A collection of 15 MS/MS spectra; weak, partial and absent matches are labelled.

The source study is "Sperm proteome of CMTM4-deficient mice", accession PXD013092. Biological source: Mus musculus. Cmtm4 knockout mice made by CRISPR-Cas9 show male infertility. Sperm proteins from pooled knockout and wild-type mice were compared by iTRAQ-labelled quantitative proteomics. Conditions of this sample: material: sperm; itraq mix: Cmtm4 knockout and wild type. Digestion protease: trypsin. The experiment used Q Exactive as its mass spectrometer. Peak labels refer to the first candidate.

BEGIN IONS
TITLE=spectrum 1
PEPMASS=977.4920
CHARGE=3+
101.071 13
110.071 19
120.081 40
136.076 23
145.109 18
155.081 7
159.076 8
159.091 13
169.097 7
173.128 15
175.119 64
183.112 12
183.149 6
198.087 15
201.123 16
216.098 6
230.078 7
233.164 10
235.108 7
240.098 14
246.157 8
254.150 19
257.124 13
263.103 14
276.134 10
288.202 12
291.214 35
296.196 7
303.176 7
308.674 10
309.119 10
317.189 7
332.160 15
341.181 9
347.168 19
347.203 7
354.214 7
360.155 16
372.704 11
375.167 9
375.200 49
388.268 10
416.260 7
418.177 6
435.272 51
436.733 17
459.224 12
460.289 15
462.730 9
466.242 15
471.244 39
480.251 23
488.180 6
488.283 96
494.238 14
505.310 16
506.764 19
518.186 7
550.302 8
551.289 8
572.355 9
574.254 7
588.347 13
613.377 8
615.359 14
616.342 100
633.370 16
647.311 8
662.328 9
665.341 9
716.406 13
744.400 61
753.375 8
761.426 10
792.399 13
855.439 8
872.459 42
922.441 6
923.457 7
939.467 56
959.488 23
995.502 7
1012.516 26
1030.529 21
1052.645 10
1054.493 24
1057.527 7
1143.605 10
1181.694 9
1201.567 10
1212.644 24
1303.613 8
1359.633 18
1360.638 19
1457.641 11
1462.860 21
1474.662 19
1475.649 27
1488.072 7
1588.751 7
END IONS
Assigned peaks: 101.07 [imm Q], 120.08 [imm F], 145.11 [intact tag], 159.08 [SA internal], 173.13 [LS-CO internal], 175.12 [y1], 183.11 [LS-H2O internal], 198.09 [QS-H2O internal], 201.12 [LS internal], 216.10 [QS internal], 230.08 [ND internal], 235.11 [FD-CO internal], 246.16 [b1], 257.12 [QQ internal], 263.10 [FD internal], 276.13 [FQ internal], 288.20 [y2], 347.20 [a2], 375.20 [b2], 435.27 [y3], 460.29 [a3], 488.28 [b3], 550.30 [y4], 588.35 [a4], 616.34 [b4], 647.31 [y5-NH3], 716.41 [a5], 744.40 [b5], 792.40 [y6], 855.44 [b6-NH3], 872.46 [b6], 922.44 [y7-NH3], 939.47 [y7], 959.49 [b7], 1012.52 [b8-H2O], 1030.53 [b8], 1054.49 [y8], 1143.61 [b9], 1201.57 [y9], 1212.64 [b10-H2O], 1359.63 [y11], 1360.64 [y11 13C], 1457.64 [y12-NH3], 1474.66 [y12]
ID: [iTRAQ4plex]-TEIQQQSALSLLN[Deamidated]GTFDFQNDFLR (90%)

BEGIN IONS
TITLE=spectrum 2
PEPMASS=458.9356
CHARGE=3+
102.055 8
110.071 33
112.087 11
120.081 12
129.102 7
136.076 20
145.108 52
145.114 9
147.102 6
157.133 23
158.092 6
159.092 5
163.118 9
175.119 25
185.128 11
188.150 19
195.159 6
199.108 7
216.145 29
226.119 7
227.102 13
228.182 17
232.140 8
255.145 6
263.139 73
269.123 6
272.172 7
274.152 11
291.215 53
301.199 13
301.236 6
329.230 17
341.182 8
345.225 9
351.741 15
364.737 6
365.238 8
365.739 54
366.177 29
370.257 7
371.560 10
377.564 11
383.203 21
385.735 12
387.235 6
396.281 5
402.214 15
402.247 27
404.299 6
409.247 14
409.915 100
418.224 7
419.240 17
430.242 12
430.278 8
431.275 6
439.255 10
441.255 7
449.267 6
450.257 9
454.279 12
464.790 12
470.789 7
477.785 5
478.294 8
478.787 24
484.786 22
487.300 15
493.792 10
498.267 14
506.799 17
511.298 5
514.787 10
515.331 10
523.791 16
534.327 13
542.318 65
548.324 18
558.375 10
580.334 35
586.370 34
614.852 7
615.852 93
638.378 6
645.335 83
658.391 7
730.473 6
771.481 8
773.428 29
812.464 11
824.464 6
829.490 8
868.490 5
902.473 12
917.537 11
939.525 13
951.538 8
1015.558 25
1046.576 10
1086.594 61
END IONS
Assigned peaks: 102.06 [imm E], 112.09 [imm R-NH3], 120.08 [imm F], 145.11 [intact tag], 188.15 [a1], 216.15 [b1], 263.14 [y2], 301.24 [a2], 329.23 [b2], 365.74 [b4^2+], 383.20 [PER internal], 402.21 [y3-NH3], 419.24 [y3], 430.28 [a3], 478.79 [b6^2+], 514.79 [y7-H2O^2+], 515.33 [LEK[iTRAQ4plex] internal], 523.79 [y7^2+], 548.32 [b7-NH3^2+], 580.33 [y8^2+], 645.34 [y5], 730.47 [b4], 917.54 [y6], 1046.58 [y7]
ID: [iTRAQ4plex]-ALEK[iTRAQ4plex]PERPF (98%)

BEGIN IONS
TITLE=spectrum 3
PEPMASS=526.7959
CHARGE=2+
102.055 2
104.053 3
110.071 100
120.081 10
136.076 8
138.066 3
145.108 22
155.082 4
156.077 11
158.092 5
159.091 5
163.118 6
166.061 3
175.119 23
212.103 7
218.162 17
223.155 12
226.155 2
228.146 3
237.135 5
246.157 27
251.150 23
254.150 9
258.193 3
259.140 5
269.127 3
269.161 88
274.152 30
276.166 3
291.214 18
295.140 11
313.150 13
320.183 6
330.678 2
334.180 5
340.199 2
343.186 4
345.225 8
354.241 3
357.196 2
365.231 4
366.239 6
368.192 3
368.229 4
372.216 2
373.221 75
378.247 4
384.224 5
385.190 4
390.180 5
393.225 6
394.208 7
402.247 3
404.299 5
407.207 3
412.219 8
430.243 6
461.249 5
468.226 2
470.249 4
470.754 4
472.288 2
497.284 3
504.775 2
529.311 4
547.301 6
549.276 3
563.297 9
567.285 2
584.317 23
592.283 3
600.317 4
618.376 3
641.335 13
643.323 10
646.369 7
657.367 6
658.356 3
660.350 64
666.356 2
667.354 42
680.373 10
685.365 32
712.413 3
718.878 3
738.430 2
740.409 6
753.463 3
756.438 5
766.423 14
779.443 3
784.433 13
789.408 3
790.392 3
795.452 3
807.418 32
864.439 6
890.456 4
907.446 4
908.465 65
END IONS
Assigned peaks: 102.06 [imm E], 110.07 [imm H], 145.11 [intact tag], 212.10 [PN internal], 237.14 [VH internal], 246.16 [a1], 251.15 [y2-H2O], 269.16 [y2], 274.15 [b1], 295.14 [PNT-H2O internal], 313.15 [PNT internal], 345.23 [a2], 368.23 [y3], 373.22 [b2], 412.22 [VPNT internal], 461.25 [b7^2+], 549.28 [PNTVH internal], 567.29 [b4-NH3], 584.32 [b4], 657.37 [a5], 667.35 [b5-H2O], 680.37 [y6], 685.37 [b5], 756.44 [a6], 766.42 [b6-H2O], 779.44 [y7], 784.43 [b6]
ID: [iTRAQ4plex]-EVPNTVHL (98%)

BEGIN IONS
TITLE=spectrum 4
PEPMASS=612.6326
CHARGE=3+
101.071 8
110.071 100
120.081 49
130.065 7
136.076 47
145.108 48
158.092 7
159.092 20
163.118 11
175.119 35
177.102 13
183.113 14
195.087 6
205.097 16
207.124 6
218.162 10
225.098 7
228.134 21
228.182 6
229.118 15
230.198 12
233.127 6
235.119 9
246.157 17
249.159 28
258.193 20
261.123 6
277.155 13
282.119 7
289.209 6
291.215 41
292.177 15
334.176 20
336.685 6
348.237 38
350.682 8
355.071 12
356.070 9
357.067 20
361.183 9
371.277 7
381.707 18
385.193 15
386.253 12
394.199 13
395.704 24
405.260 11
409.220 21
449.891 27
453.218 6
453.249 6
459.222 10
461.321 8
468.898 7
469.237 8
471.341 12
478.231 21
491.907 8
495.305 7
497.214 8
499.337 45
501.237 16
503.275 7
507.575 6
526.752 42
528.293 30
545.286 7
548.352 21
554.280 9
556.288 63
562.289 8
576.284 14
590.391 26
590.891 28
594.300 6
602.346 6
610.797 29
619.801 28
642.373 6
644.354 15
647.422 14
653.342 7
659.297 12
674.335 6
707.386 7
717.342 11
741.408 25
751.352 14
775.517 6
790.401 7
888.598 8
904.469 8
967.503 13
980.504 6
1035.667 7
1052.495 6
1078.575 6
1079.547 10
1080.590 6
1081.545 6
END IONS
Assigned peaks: 101.07 [imm Q], 110.07 [imm H], 120.08 [imm F], 136.08 [imm Y], 145.11 [intact tag], 218.16 [a1], 228.13 [y2-H2O], 229.12 [y2-NH3], 246.16 [b1], 282.12 [SHG internal], 395.70 [b5^2+], 409.22 [b2], 469.24 [b6^2+], 497.21 [PHFD internal], 526.75 [b7^2+], 528.29 [a3], 556.29 [b3], 576.28 [b8^2+], 610.80 [b9-H2O^2+], 619.80 [b9^2+], 653.34 [b4], 751.35 [b12-H2O^2+], 790.40 [b5], 1052.50 [b7]
ID: [iTRAQ4plex]-TYFPHFDVSHGSAQV (99%)

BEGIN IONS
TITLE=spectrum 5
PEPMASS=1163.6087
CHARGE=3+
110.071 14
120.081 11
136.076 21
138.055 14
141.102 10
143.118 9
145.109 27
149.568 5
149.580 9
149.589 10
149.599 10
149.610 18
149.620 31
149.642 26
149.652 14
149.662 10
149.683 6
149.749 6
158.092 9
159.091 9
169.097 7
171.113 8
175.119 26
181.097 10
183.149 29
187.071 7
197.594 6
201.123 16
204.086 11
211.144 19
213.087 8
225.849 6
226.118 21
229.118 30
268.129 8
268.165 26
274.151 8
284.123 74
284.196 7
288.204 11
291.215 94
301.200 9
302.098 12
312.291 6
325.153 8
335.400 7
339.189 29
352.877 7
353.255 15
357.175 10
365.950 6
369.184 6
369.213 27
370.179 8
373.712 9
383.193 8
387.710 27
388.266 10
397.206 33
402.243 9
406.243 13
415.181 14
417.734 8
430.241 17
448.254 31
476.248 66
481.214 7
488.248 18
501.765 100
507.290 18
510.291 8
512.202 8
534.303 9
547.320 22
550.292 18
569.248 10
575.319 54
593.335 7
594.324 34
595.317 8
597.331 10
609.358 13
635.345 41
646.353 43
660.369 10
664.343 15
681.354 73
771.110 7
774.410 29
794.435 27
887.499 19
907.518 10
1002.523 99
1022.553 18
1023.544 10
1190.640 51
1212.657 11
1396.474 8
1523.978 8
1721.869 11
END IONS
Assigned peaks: 110.07 [imm H], 141.10 [PA-CO internal], 143.12 [VA-CO internal], 145.11 [intact tag], 169.10 [PA internal], 171.11 [VA internal], 183.15 [PL-CO internal], 187.07 [DA internal], 201.12 [IS internal], 211.14 [PL internal], 213.09 [DP internal], 229.12 [LD internal], 268.17 [PLG internal], 284.12 [PAD internal], 284.20 [LGI internal], 291.22 [y1], 302.10 [DAD internal], 339.19 [b2], 357.18 [QLD internal], 383.19 [DPLG internal], 387.71 [b6^2+], 397.21 [PADI internal], 406.24 [y2], 415.18 [LDAD internal], 448.25 [a3], 476.25 [b3], 501.77 [b8^2+], 507.29 [y3], 510.29 [PADII internal], 547.32 [a4], 550.29 [b9^2+], 575.32 [b4], 594.32 [y4], 609.36 [PLGILD internal], 635.35 [b11^2+], 646.35 [b5], 681.35 [y5], 774.41 [b6], 794.44 [y6], 887.50 [b7], 907.52 [y7], 1002.52 [b8], 1022.55 [y8], 1190.64 [y10], 1212.66 [b10]
ID: [iTRAQ4plex]-GHHVAQLDPLGILDADLDSSVPADIISSTDK[iTRAQ4plex] as its M+1 isotope (99%)

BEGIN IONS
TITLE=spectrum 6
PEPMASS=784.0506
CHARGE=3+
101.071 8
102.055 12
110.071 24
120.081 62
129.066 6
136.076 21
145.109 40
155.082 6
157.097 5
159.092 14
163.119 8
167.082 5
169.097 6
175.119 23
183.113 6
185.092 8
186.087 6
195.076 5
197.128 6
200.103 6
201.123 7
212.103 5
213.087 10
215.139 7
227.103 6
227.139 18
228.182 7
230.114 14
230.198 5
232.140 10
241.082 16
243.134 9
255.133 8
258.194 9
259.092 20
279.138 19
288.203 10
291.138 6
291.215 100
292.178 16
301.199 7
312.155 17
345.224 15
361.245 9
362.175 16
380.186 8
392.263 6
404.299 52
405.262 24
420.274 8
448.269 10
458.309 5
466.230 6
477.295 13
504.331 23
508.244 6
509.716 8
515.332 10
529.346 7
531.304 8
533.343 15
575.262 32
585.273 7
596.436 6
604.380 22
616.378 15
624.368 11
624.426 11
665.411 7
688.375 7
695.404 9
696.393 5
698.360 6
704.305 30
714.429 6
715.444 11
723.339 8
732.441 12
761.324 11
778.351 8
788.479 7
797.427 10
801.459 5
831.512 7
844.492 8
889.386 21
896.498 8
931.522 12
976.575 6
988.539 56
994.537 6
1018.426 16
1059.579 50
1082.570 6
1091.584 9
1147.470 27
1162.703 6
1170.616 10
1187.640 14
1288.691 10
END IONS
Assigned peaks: 101.07 [imm Q], 102.06 [imm E], 145.11 [intact tag], 291.22 [y1], 404.30 [y2], 515.33 [y3-H2O], 533.34 [y3], 575.26 [b4], 604.38 [y4], 704.31 [b5], 714.43 [y5-H2O], 732.44 [y5], 761.32 [b6], 831.51 [y6], 889.39 [b7], 1018.43 [b8], 1147.47 [b9]
ID: [iTRAQ4plex]-MSPDEGQEELEEVQAELK[iTRAQ4plex] as its M+1 isotope (99%)

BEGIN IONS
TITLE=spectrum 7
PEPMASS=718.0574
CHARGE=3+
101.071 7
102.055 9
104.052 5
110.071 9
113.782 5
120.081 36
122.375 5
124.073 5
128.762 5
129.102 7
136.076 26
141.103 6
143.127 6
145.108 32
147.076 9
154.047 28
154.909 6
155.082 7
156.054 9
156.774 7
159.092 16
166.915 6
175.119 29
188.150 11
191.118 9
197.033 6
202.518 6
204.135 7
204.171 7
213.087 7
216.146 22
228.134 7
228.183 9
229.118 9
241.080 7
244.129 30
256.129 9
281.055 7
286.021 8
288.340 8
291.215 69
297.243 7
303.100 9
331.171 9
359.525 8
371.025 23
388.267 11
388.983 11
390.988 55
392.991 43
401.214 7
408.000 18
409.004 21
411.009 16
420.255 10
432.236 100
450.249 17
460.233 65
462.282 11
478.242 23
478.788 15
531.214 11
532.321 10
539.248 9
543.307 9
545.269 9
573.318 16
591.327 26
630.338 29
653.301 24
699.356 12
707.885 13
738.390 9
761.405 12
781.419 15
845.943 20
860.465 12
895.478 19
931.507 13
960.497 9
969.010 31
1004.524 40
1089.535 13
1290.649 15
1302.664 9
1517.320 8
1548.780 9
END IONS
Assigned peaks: 102.06 [imm E], 120.08 [imm F], 145.11 [intact tag], 188.15 [a1], 216.15 [b1], 291.22 [y1], 420.26 [y2], 462.28 [b3], 532.32 [y6^2+], 573.32 [b4-H2O], 591.33 [b4], 707.89 [y9^2+], 738.39 [b5], 781.42 [y10^2+], 845.94 [y11^2+], 895.48 [y12^2+], 960.50 [y13-NH3^2+], 969.01 [y13^2+], 1089.54 [b8]
ID: [iTRAQ4plex]-AFVEFLTDEIK[iTRAQ4plex]EEK[iTRAQ4plex] plus a sodium ion in place of a proton (+21.982 Da), site not determined (90%)

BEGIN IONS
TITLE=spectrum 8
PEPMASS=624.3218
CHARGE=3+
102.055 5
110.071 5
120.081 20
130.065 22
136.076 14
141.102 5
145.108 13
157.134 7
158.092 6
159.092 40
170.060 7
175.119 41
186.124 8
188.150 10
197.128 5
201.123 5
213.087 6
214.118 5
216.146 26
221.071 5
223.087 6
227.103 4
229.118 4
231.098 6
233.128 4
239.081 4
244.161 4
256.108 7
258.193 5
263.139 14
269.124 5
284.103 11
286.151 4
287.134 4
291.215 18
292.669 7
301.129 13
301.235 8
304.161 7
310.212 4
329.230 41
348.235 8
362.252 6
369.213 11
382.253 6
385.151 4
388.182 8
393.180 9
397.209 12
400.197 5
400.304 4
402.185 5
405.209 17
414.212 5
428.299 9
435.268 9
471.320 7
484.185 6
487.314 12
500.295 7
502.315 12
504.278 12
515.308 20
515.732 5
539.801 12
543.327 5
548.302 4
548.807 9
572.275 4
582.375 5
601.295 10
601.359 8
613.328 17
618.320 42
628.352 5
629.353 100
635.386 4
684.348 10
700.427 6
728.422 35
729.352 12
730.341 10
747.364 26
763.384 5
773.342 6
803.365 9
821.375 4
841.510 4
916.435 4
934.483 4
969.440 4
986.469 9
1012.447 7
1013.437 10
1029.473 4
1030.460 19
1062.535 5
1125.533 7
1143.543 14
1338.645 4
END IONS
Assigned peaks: 102.06 [imm E], 145.11 [intact tag], 158.09 [y1-NH3], 159.09 [imm W], 175.12 [y1], 186.12 [NV-CO internal], 188.15 [a1], 201.12 [VT internal], 213.09 [TE-H2O internal], 214.12 [NV internal], 216.15 [b1], 231.10 [TE internal], 256.11 [N[Ammonia-loss]W-CO internal], 284.10 [N[Ammonia-loss]W internal], 286.15 [y2-H2O], 287.13 [y2-NH3], 301.13 [WN internal], 301.24 [a2], 304.16 [y2], 329.23 [b2], 388.18 [y3-NH3], 400.20 [WNV internal], 405.21 [y3], 414.21 [IWN internal], 487.31 [a3], 504.28 [y4], 515.31 [b3], 515.73 [y8^2+], 572.28 [y9^2+], 601.30 [y5-NH3], 601.36 [a4], 618.32 [y5], 629.35 [b4], 700.43 [a5], 728.42 [b5], 729.35 [y6-H2O], 730.34 [y6-NH3], 747.36 [y6], 841.51 [b6], 1012.45 [y8-H2O], 1013.44 [y8-NH3], 1030.46 [y8], 1125.53 [y9-H2O], 1143.54 [y9], 1338.65 [y11-H2O]
ID: [iTRAQ4plex]-AIWNVIN[Ammonia-loss]WENVTER (75%); or something unlisted (25%)

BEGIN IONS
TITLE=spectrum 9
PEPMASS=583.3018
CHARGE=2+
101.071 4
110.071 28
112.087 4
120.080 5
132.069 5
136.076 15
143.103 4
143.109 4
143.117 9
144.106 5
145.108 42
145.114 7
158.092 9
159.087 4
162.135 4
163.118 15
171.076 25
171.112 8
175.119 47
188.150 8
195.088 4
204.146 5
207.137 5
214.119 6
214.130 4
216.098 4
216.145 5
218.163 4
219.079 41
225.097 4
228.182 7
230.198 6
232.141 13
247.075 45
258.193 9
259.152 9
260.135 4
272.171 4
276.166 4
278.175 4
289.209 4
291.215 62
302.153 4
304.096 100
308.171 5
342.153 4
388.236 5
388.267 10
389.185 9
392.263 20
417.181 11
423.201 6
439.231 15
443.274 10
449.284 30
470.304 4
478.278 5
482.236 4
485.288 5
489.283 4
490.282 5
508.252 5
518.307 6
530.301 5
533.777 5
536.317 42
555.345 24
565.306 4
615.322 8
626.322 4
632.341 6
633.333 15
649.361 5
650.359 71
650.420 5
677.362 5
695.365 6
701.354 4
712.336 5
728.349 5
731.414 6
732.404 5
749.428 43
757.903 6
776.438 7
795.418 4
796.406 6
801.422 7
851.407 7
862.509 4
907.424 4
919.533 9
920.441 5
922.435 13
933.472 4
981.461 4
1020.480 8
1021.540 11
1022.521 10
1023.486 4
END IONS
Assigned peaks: 143.12 [GL-CO internal], 145.11 [intact tag], 171.11 [GL internal], 214.12 [VN internal], 219.08 [a2], 247.08 [b2], 291.22 [y1], 302.15 [MGL internal], 304.10 [b3], 389.19 [a4], 392.26 [y2], 417.18 [b4], 449.28 [y3], 518.31 [y4-H2O], 536.32 [y4], 633.33 [y5-NH3], 650.36 [y5], 731.41 [y6-H2O], 732.40 [y6-NH3], 749.43 [y6], 862.51 [y7], 919.53 [y8]
ID: DMGLVNSGTK[iTRAQ4plex] (99%)

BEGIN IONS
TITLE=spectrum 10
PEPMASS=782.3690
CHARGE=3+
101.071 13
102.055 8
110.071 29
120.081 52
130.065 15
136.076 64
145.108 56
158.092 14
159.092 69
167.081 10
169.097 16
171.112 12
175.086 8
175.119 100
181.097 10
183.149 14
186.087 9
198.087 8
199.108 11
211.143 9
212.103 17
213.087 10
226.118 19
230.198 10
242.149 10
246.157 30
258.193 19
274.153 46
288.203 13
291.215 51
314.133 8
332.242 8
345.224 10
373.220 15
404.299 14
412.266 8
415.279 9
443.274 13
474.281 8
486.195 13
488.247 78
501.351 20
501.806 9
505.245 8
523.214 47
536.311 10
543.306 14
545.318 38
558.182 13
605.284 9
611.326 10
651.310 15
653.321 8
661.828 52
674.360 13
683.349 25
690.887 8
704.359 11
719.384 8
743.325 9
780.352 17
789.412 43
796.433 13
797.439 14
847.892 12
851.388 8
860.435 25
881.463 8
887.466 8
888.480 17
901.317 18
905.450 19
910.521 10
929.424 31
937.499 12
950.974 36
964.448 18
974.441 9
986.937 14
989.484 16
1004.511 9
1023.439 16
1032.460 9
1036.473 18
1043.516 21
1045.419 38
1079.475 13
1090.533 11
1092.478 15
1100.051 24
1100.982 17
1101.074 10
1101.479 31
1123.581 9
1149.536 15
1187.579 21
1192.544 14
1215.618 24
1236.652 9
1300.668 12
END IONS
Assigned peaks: 102.06 [imm E], 136.08 [imm Y], 145.11 [intact tag], 158.09 [y1-NH3], 159.09 [imm W], 175.12 [y1], 246.16 [a1], 274.15 [b1], 288.20 [y2], 345.22 [a2], 373.22 [b2], 474.28 [y3], 488.25 [b3], 545.32 [y4], 651.31 [b4], 674.36 [y5], 780.35 [b5], 847.89 [y14^2+], 851.39 [b6], 860.44 [y6], 929.42 [y15^2+], 986.94 [y16^2+], 989.48 [y7], 1036.47 [y17^2+], 1045.42 [b8], 1090.53 [y8], 1187.58 [y9], 1300.67 [y10]
ID: [iTRAQ4plex]-EVDYEAGDIPTEWEAWIR with a sodium ion in place of a proton (+21.982 Da) (unlocalised) (90%)

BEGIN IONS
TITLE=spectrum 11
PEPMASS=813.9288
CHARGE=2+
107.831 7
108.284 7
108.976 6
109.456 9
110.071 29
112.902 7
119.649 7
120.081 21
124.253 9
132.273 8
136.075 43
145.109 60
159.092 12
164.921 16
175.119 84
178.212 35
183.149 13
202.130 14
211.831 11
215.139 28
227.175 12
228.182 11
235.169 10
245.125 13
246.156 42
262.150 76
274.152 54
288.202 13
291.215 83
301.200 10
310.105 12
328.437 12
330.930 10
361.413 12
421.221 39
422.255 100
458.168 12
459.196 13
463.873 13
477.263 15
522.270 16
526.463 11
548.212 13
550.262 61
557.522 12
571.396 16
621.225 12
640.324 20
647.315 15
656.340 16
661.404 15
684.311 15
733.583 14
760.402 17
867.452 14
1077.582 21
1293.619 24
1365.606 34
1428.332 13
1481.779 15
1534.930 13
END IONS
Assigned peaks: 120.08 [imm F], 145.11 [intact tag], 159.09 [imm W], 246.16 [a1], 274.15 [b1], 291.22 [y1], 421.22 [b2], 422.26 [y2], 522.27 [a3], 550.26 [b3], 640.32 [y3], 647.32 [b4], 656.34 [PLLNW[Dioxidation] internal], 760.40 [b5], 867.45 [y5], 1077.58 [y7]
ID: [iTRAQ4plex]-EFEPLLNW[Dioxidation]MK[iTRAQ4plex] (90%)

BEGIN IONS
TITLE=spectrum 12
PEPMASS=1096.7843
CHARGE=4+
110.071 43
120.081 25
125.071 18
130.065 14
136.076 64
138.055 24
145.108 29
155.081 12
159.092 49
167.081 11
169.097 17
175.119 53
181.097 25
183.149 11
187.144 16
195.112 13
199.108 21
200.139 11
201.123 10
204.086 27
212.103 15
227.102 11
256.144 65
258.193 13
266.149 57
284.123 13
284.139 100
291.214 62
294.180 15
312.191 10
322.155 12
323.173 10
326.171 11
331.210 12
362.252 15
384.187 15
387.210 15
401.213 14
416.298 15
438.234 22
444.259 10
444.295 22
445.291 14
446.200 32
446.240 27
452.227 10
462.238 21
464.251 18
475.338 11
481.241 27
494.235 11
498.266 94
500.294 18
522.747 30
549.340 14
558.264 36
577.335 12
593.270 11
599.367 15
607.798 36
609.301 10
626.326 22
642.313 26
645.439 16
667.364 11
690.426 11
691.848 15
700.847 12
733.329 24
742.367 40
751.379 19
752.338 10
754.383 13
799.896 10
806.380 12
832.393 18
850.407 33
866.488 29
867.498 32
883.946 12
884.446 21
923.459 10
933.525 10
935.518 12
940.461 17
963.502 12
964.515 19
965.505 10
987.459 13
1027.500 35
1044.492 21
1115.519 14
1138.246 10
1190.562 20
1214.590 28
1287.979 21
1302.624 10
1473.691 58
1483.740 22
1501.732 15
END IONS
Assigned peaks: 110.07 [imm H], 120.08 [imm F], 136.08 [imm Y], 145.11 [intact tag], 159.09 [imm W], 169.10 [PA internal], 175.12 [y1], 181.10 [TP-H2O internal], 195.11 [PP internal], 199.11 [TP internal], 201.12 [TV internal], 227.10 [EP internal], 256.14 [PW-CO internal], 266.15 [PPA internal], 284.12 [GEP internal], 284.14 [PW internal], 294.18 [PTL-H2O internal], 312.19 [PTL internal], 323.17 [QPP internal], 384.19 [y3-NH3], 401.21 [y3], 446.20 [b3], 464.25 [PPAPT internal], 481.24 [y4-NH3], 494.24 [b8^2+], 498.27 [y4], 522.75 [b9^2+], 558.26 [b10^2+], 577.34 [PPAPTL internal], 593.27 [b4], 607.80 [b11^2+], 609.30 [y5-NH3], 626.33 [y5], 642.31 [b12-H2O^2+], 691.85 [b13-H2O^2+], 700.85 [b13^2+], 733.33 [b6-H2O], 742.37 [b14-H2O^2+], 751.38 [b14^2+], 754.38 [y6], 799.90 [b15^2+], 832.39 [b7-H2O], 850.41 [b7], 883.95 [b17^2+], 884.45 [b17^2+ 13C], 923.46 [b18-H2O^2+], 940.46 [y7], 987.46 [b8], 1027.50 [y8], 1044.49 [b9], 1115.52 [b10], 1190.56 [y9], 1214.59 [b11], 1473.69 [y11], 1483.74 [b14-H2O], 1501.73 [b14]
ID: [iTRAQ4plex]-DADFGTVHGAVSVTPPAPTLLSGEPWYPWYSWQQPPER as its M+1 isotope (99%)

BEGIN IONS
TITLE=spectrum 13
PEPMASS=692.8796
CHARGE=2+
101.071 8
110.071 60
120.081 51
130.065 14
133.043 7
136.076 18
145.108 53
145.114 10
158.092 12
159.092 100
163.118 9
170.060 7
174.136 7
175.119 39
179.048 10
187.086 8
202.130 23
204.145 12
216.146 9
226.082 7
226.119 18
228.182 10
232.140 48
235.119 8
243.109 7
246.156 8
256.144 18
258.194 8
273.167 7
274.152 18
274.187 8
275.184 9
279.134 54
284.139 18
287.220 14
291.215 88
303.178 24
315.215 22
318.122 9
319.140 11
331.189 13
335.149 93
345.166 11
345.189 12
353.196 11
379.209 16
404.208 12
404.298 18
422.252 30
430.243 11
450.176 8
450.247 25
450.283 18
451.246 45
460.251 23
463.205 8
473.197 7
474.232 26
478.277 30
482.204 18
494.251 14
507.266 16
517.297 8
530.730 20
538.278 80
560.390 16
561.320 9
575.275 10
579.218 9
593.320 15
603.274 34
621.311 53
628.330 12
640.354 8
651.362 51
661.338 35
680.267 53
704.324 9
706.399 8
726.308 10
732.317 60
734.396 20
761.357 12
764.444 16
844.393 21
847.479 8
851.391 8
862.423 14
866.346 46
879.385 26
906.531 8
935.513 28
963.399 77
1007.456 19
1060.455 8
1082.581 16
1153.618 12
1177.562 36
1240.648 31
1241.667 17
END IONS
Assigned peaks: 120.08 [imm F], 133.04 [imm C(cam)], 145.11 [intact tag], 204.15 [a1], 232.14 [b1], 274.19 [y1-NH3], 275.18 [a2], 291.22 [y1], 303.18 [b2], 319.14 [FGN internal], 422.25 [a3], 450.25 [b3], 451.25 [y2], 507.27 [b4], 538.28 [y3], 593.32 [a5], 621.31 [b5], 651.36 [y4], 706.40 [a6], 734.40 [b6], 764.44 [y5], 847.48 [b7], 935.51 [y7], 1082.58 [y8], 1153.62 [y9]
ID: [iTRAQ4plex]-SAFGNILSC[Carbamidomethyl]K[iTRAQ4plex] (99%)

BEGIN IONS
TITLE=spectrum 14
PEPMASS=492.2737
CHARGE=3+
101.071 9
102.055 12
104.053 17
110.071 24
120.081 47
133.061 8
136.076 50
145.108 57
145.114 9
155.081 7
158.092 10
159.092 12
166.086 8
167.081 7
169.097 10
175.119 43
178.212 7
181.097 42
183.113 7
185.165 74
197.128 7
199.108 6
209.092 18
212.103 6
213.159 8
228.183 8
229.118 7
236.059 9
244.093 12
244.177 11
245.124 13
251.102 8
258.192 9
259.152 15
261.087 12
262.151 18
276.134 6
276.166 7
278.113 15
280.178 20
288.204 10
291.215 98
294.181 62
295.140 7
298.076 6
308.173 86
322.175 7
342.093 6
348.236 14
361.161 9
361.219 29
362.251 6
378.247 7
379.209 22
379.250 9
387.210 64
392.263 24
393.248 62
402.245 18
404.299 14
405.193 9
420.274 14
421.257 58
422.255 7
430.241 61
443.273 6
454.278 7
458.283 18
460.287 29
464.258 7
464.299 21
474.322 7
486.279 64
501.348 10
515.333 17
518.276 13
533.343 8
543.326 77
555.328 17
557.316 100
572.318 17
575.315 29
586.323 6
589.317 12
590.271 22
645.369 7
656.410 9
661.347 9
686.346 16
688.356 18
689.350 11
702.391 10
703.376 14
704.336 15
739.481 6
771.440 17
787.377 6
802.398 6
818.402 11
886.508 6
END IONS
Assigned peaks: 101.07 [imm Q], 102.06 [imm E], 145.11 [intact tag], 158.09 [y1-NH3], 175.12 [y1], 244.18 [b1], 245.12 [y2-NH3], 262.15 [y2], 361.22 [y3], 402.25 [a3], 430.24 [b3], 460.29 [y4], 515.33 [a4], 543.33 [b4], 575.32 [y5], 656.41 [b5], 686.35 [y6-NH3], 703.38 [y6], 771.44 [b6], 818.40 [y7]
ID: [iTRAQ4plex]-VGELLDQDVVSR as its M+1 isotope (99%)

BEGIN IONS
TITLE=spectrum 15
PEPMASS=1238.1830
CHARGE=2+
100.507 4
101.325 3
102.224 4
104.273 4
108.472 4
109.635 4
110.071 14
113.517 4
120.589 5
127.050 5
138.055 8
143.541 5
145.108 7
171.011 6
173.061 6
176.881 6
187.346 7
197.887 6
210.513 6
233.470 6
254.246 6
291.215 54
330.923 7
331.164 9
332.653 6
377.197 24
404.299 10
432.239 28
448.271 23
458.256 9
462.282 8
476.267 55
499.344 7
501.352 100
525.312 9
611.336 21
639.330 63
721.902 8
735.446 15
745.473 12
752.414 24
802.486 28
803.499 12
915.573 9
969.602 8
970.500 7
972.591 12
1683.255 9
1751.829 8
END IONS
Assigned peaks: 110.07 [imm H], 145.11 [intact tag], 291.22 [y1], 377.20 [b2], 404.30 [y2], 448.27 [a3], 458.26 [b3-H2O], 476.27 [b3], 501.35 [y3], 611.34 [a4], 639.33 [b4], 745.47 [y5], 752.41 [b5], 915.57 [y7], 972.59 [y8]
ID: [iTRAQ4plex]-MTVYLHSEN[Deamidated]GILGLGPFPLK[iTRAQ4plex] (75%); or [iTRAQ4plex]-MTVYLHSENGILGLGPFPLK[iTRAQ4plex] as its M+1 isotope (10%)